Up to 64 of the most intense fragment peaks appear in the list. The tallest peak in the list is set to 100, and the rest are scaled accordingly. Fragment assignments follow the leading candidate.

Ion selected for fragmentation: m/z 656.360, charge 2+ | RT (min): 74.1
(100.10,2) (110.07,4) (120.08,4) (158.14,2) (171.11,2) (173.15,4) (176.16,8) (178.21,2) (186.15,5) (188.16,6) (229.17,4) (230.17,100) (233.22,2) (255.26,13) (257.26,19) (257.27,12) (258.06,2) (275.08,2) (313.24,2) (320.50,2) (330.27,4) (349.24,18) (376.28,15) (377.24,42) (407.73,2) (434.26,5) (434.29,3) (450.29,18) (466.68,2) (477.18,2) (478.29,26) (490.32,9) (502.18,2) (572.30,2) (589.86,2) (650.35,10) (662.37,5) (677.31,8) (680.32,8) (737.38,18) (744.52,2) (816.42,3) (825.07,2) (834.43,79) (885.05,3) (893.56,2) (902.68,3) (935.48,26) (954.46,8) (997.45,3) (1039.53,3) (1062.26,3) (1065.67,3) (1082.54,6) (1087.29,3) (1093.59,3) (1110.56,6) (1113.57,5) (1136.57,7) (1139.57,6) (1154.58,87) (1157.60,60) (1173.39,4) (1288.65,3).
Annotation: y1 +K(+229.16) (376.28) | y2 +N (490.32) | y3 +C(+57.02) (650.35) | y4 +S (737.38) | y5 +P (834.43) | y6 +T (935.48) | b1 +(+229.16)-F (377.24) | b2 +T (478.29) | b4 +PS (662.37) | y5-H2O (816.42) | a1 (349.24) | a2 (450.29) | immonium F (120.08) | intact tag (230.17)
Putative peptide: (+229.16)-FTPSC(+57.02)NK(+229.16) - 0.99
PTMs: a TMT 6/10/11-plex tag on the N-terminus, carbamidomethylation on C5 and a TMT 6/10/11-plex tag on K7
Chemical formula: C52[13C]8H96N12[15N]2O16S
Theoretical neutral mass: 1310.7059 Da
Share of listed intensity explained: 51%
Bond coverage: 6 of 6
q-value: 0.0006

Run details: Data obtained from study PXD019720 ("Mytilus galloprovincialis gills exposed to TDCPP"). organism=Mytilus galloprovincialis. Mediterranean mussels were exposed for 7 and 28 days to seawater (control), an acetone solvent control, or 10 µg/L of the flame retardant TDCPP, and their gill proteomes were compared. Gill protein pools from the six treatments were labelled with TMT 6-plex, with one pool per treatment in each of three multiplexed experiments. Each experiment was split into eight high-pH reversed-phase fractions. Digest: trypsin. The spectra were recorded on LTQ Orbitrap Elite.